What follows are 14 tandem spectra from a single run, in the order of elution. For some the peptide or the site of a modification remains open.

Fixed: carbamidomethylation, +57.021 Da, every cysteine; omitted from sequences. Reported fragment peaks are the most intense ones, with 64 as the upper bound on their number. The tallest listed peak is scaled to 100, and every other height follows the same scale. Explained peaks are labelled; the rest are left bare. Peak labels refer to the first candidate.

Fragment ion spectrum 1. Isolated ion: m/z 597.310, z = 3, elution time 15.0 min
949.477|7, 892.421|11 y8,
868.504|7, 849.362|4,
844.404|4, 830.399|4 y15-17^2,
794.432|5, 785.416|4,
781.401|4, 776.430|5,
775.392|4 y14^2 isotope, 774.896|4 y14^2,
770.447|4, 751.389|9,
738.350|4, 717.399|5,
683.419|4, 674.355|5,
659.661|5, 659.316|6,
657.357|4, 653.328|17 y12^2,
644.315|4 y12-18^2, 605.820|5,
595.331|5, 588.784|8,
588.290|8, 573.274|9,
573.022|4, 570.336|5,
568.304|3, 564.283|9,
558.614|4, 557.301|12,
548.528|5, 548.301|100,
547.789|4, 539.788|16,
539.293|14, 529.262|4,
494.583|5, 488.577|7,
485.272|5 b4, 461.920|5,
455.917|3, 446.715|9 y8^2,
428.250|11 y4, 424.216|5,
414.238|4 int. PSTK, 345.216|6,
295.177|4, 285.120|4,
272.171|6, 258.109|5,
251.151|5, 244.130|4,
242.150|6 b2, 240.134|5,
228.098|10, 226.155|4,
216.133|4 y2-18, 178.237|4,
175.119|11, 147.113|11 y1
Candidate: IQKDPSTKPVTS(ph)PPSK - 75%; or IQKDPSTKPVT(ph)SPPSK - 15%
From protein: Inactive tyrosine-protein kinase PEAK1 (Peak1, Q69Z38)
Protein's organism: Mus musculus

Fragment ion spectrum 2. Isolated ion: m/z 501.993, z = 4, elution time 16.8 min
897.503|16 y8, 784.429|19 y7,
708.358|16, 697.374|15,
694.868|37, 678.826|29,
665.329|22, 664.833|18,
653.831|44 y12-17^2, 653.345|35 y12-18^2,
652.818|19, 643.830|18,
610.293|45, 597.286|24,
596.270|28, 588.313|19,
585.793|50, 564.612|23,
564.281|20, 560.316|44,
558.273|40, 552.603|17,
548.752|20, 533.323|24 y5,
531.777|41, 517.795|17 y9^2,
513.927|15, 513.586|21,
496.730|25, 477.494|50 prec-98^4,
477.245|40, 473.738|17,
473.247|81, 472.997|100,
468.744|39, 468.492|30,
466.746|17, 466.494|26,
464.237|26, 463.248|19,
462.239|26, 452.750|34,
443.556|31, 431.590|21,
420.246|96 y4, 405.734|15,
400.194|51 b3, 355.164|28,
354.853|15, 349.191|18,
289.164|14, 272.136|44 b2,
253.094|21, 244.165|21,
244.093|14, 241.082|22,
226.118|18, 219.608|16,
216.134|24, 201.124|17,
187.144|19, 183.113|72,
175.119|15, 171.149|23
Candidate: RDQT(ph)TSTTHINHISSVK - 30%; or RDQTTS(ph)TTHINHISSVK - 30%; or RDQTT(ph)STTHINHISSVK - 15%; or RDQTTST(ph)THINHISSVK - 10%
From protein: Protein FAM171B (Fam171b, Q14CH0)
Protein's organism: Mus musculus

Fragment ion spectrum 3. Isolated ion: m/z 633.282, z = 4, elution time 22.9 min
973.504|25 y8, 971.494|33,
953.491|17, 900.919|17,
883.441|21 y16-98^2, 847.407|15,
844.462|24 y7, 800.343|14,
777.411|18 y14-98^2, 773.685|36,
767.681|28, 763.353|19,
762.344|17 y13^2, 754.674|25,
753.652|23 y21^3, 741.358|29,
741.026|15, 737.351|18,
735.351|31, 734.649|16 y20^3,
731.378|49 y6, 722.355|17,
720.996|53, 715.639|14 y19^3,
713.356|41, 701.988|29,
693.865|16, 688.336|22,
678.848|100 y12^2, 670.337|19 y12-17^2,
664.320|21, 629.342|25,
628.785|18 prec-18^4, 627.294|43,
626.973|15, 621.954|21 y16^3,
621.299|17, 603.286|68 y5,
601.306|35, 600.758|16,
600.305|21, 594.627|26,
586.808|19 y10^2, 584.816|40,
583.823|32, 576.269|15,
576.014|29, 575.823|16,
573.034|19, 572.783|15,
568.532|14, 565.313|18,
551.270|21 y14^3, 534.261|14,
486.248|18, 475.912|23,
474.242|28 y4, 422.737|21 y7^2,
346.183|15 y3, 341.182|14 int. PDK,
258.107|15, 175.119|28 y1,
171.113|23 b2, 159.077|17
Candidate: LGTGGGGS(ph)PDKS(ph)PSAQELKEQGNR - 85%; or LGT(ph)GGGGSPDKS(ph)PSAQELKEQGNR - 10%
Calculated monoisotopic mass: 2529.0898 Da
Cleavages seen: 16 of 23
From protein: E3 ubiquitin-protein ligase CHIP (Stub1, Q9WUD1)
Protein's organism: Mus musculus

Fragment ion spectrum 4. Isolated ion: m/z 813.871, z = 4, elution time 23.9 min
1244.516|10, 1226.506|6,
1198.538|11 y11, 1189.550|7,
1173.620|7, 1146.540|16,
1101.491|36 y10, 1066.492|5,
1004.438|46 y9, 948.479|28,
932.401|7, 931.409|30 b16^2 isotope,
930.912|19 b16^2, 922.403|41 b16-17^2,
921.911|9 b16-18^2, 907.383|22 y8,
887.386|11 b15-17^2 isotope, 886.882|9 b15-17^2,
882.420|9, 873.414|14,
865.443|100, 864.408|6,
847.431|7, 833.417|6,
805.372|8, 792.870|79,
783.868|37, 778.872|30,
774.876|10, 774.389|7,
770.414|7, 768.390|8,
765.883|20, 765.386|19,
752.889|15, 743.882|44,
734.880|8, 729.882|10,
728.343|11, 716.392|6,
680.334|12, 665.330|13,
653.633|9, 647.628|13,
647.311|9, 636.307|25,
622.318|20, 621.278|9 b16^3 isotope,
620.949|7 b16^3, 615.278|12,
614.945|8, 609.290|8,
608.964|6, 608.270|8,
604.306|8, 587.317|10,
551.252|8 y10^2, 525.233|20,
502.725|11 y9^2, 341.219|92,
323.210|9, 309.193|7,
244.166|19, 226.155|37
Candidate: QQSQPTKESS(ph)PPREEAPPPPPPTEDSCAK - 30%; or QQS(ph)QPTKESSPPREEAPPPPPPTEDSCAK - 10%; or QQSQPTKES(ph)SPPREEAPPPPPPTEDSCAK - 10%; or QQSQPT(ph)KESSPPREEAPPPPPPTEDSCAK - 5%

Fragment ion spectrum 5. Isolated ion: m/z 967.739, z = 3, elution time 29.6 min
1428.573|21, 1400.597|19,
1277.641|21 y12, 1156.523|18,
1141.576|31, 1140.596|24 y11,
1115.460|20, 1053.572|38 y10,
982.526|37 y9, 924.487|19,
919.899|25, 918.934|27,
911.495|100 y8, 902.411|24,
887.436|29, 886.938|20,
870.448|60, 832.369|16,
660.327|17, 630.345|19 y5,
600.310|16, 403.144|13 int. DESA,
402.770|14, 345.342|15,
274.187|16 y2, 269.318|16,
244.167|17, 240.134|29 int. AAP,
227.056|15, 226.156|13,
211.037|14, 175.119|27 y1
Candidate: S(ph)RDESASETST(ph)PSEHSAAPSPQVEVR - 10%; or SRDES(ph)ASETST(ph)PSEHSAAPSPQVEVR - 10%; or SRDESAS(ph)ETST(ph)PSEHSAAPSPQVEVR - 5%; or SRDESASETS(ph)T(ph)PSEHSAAPSPQVEVR - 5%

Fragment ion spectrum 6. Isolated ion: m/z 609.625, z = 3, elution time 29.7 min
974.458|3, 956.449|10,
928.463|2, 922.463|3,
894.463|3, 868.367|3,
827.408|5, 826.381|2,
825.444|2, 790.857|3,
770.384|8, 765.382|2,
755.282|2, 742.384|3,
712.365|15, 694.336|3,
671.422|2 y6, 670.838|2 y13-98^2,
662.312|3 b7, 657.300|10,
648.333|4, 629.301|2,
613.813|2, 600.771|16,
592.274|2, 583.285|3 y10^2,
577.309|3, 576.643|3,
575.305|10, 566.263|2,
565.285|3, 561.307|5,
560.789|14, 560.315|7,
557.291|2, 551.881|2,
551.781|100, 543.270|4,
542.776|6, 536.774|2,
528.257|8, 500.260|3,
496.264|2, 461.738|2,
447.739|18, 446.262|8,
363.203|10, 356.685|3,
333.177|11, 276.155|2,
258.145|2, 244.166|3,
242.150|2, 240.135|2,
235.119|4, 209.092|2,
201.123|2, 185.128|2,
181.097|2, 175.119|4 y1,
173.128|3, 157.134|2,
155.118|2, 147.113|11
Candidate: STSIDTGPTES(ph)PASLKR - 80%; or STSIDTGPT(ph)ESPASLKR - 5%
From protein: Intersectin-1 (Itsn1, Q9Z0R4)
Protein's organism: Mus musculus

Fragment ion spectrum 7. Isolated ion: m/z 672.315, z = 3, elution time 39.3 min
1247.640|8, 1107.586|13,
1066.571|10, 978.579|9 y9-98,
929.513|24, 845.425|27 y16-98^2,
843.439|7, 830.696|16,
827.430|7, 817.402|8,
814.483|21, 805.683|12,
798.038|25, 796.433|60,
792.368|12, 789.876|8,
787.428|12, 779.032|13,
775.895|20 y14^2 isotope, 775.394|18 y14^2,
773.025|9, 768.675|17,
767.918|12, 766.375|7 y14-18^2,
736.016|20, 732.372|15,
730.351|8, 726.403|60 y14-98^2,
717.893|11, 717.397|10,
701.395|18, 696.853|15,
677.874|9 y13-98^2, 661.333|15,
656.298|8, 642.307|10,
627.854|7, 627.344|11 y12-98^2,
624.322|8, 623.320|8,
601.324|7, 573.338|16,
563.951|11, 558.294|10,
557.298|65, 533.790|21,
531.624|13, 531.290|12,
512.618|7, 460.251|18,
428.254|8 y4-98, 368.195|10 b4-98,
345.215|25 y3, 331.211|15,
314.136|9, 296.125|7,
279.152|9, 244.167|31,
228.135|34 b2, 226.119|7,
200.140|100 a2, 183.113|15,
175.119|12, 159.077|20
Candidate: NLGT(ph)PTSSTPRPSIT(ph)PTK - 70%; or NLGT(ph)PTSSTPRPS(ph)ITPTK - 5%

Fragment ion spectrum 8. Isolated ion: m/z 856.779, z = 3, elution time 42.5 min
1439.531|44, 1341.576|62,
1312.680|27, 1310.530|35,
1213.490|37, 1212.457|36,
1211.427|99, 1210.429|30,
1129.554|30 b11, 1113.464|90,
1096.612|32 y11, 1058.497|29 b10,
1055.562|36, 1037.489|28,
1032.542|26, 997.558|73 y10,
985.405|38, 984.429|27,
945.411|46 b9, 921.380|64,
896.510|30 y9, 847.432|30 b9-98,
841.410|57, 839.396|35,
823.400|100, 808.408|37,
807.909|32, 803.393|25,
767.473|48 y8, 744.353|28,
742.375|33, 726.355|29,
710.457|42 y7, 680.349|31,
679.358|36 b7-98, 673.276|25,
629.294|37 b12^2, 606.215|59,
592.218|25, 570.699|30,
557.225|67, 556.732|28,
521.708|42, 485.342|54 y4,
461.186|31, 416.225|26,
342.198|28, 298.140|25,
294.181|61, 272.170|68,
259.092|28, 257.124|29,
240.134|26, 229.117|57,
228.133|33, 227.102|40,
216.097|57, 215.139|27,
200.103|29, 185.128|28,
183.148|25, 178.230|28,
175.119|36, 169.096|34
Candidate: S(ph)PRPTSAPAIAQSQVTEGPGAPIKK - 70%; or SPRPTS(ph)APAIAQSQVTEGPGAPIKK - 15%; or SPRPT(ph)SAPAIAQSQVTEGPGAPIKK - 5%
From protein: Protein 4.1 (Epb41, P48193)
Protein's organism: Mus musculus

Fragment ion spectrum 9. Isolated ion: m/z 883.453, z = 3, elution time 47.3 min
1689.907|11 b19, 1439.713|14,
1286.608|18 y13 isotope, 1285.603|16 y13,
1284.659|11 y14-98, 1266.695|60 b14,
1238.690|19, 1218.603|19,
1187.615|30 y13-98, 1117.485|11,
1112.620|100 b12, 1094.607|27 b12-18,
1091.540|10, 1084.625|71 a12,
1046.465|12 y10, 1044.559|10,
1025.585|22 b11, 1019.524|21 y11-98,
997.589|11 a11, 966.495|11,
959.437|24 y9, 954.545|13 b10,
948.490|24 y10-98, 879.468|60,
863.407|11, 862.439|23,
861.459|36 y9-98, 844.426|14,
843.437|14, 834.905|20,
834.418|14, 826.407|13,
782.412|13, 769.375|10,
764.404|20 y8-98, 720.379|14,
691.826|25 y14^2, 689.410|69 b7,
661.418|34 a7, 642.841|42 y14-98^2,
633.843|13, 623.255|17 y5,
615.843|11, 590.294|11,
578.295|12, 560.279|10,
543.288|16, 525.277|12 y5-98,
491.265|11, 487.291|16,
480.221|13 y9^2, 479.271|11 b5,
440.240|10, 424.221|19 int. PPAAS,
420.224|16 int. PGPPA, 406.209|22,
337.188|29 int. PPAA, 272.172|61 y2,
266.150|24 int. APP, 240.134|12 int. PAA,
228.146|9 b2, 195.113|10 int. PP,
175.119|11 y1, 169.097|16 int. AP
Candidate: RAPPGPLPPAASPGPPAASPPAAPSS(ph)PR - 90%; or RAPPGPLPPAASPGPPAASPPAAPS(ph)SPR - 5%
Calculated monoisotopic mass: 2647.3272 Da
Cleavages seen: 13 of 27
From protein: Potassium/sodium hyperpolarization-activated cyclic nucleotide-gated channel 2 (Hcn2, O88703)
Protein's organism: Mus musculus

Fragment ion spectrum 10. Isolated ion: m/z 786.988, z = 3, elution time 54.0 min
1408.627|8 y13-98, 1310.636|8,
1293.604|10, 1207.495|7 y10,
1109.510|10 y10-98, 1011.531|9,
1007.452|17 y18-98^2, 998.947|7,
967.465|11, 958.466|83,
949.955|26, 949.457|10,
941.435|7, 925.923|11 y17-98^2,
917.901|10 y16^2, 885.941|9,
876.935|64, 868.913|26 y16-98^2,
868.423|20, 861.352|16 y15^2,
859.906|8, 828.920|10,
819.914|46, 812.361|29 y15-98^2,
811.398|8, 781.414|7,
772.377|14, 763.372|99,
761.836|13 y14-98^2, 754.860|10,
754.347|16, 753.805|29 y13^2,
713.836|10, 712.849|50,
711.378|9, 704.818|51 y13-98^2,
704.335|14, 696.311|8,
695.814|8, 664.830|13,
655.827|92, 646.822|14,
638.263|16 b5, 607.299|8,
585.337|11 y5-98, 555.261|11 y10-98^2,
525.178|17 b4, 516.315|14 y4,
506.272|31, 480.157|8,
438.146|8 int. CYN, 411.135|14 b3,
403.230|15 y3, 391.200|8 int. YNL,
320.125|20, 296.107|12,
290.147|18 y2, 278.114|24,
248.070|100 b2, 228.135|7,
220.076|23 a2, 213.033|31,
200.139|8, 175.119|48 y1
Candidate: SCYNLTNPSDSGRGS(ph)S(ph)LLDR - 55%; or SCYNLTNPSDS(ph)GRGSS(ph)LLDR - 30%; or SCYNLTNPSDS(ph)GRGS(ph)SLLDR - 5%
From protein: Tetratricopeptide repeat protein 7B (Ttc7b, E9Q6P5)
Protein's organism: Mus musculus

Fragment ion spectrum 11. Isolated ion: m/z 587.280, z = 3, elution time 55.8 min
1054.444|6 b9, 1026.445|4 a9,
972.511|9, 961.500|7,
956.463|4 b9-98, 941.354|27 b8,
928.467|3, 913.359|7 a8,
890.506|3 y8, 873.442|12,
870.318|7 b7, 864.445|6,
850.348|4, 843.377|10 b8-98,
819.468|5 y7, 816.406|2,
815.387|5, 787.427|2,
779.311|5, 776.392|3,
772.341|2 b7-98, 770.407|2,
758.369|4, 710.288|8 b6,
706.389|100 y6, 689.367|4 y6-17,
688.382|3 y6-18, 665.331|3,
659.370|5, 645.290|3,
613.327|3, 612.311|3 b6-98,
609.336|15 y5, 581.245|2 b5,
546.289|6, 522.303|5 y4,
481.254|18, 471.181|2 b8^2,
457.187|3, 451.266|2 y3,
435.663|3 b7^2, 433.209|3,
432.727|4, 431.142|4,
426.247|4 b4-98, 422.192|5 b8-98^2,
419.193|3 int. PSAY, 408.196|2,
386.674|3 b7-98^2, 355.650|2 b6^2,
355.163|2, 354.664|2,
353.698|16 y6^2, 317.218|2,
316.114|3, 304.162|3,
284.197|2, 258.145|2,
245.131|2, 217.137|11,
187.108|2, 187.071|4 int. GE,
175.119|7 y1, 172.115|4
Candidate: SRS(ph)IGECALPSAYIR - 70%; or S(ph)RSIGECALPSAYIR - 30%
From protein: Garnl1 protein (Ralgapa1, B7ZNA3)
Protein's organism: Mus musculus

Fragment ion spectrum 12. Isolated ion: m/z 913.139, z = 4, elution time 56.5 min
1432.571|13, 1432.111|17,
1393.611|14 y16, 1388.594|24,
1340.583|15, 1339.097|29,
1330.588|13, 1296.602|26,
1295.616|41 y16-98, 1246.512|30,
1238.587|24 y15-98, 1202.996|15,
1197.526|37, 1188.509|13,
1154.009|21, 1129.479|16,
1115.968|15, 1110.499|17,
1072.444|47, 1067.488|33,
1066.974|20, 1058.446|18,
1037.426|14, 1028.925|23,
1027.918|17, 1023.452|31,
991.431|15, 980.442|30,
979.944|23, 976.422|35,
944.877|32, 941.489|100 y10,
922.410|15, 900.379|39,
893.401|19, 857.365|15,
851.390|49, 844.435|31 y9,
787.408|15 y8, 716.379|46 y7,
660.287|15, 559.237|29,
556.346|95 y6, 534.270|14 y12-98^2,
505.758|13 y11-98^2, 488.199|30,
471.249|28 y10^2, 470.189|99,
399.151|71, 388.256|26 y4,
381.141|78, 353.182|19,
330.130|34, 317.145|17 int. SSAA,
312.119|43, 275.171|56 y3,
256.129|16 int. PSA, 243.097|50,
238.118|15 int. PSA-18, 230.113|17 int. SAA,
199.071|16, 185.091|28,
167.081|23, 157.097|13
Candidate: AESSAATQS(ph)PSVSSSSSGAEPSALGGGGGS(ph)PGACPALGAK - 55%; or AESSAAT(ph)QSPSVSSSSSGAEPSALGGGGGS(ph)PGACPALGAK - 5%; or AESS(ph)AATQSPSVSSSSSGAEPSALGGGGGS(ph)PGACPALGAK - 5%; or AESSAATQSPS(ph)VSSSSSGAEPSALGGGGGS(ph)PGACPALGAK - 5%

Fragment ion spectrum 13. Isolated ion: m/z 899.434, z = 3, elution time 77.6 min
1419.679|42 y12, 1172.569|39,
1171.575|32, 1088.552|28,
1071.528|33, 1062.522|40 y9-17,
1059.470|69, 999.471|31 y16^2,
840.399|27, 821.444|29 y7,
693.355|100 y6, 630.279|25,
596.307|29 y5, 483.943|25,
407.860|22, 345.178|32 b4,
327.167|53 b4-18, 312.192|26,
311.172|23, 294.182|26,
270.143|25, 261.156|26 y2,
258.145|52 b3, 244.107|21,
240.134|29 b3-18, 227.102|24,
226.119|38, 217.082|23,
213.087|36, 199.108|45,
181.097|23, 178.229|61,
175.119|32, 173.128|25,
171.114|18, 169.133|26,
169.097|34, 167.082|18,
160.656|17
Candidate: SGISLGSPFHLT(ph)PDQEEKPFTSNK - 45%; or SGISLGS(ph)PFHLTPDQEEKPFTSNK - 45%
From protein: Adenomatous polyposis coli protein (Apc, Q61315)
Protein's organism: Mus musculus

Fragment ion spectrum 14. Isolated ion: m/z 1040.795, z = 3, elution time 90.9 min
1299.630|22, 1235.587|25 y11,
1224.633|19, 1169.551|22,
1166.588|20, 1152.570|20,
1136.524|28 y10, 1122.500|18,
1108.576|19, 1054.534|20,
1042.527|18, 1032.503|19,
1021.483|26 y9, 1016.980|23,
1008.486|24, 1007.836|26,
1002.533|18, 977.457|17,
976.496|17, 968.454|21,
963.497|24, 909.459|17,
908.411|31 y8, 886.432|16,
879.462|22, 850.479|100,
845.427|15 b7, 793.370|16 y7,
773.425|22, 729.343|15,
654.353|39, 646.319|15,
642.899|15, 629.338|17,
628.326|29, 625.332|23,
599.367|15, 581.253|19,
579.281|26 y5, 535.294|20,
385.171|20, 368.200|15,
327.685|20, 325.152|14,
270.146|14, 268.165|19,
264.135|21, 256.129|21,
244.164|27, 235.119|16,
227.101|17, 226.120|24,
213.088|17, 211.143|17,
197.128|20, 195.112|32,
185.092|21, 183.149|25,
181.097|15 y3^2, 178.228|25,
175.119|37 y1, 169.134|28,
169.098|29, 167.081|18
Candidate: KPIT(ph)PDLLM(ox)T(ph)PSDQGDVDLDVDFAADR - 75%; or KPIT(ph)PDLLM(ox)TPS(ph)DQGDVDLDVDFAADR - 10%
From protein: Sodium-dependent proline transporter (Slc6a7, Q6PGE7)
Protein's organism: Mus musculus

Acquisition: In terms of species, the sample is from Mus musculus. The enzyme used for digestion was trypsin. Peptides were fragmented with HCD and the spectra were recorded on Orbitrap Fusion Lumos.